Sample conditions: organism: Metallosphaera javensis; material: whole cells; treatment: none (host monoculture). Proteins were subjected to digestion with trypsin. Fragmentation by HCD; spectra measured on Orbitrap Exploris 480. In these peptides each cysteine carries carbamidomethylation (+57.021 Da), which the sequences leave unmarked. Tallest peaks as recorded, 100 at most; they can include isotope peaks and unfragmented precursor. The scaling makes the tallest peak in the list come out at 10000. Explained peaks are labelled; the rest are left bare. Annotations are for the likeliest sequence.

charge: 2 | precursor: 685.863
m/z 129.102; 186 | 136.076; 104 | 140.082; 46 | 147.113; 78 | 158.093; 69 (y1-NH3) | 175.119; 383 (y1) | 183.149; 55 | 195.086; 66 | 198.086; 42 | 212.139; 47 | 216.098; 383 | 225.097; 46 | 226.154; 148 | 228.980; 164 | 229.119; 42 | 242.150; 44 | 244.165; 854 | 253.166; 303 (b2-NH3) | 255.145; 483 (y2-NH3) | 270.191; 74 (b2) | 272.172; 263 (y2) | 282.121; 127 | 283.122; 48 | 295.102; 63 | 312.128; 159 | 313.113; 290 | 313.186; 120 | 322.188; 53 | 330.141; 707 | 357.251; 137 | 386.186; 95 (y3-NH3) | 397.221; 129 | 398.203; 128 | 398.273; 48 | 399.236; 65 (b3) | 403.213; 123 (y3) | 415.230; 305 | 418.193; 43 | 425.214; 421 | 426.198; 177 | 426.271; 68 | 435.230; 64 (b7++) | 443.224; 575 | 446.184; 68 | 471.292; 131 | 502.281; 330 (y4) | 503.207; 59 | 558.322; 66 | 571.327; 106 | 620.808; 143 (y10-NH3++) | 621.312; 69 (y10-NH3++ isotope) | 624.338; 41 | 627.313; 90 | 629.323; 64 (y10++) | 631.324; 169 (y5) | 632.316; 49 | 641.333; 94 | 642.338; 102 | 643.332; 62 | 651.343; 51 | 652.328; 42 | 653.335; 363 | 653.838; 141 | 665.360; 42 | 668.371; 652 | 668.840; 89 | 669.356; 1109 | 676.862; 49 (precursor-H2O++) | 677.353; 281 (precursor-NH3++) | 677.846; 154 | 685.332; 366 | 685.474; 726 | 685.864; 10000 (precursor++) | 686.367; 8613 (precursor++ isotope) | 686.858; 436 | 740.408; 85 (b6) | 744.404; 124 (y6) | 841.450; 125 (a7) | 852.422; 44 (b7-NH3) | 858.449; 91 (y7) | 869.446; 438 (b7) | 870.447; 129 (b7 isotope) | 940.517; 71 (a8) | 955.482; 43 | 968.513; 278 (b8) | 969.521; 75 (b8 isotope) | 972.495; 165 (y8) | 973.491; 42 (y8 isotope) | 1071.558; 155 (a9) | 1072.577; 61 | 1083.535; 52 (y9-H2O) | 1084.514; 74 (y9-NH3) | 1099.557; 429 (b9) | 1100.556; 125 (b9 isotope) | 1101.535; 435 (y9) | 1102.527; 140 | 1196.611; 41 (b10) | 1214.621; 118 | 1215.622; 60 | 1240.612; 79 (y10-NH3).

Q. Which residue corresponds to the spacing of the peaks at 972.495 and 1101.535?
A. The residue matching the gap of 129.040 is glutamate (E), residue mass 129.043.

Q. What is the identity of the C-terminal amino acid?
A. Arginine, i.e. R.

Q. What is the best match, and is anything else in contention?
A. LRENNIEVMPR
ID confidence: almost certain, 99%

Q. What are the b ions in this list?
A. b2, b3, b6, b7, b8, b9 and b10.

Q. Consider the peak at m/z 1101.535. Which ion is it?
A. What appears at m/z 1101.535 is y9, namely the last 9 residues (ENNIEVMPR), charge 1+.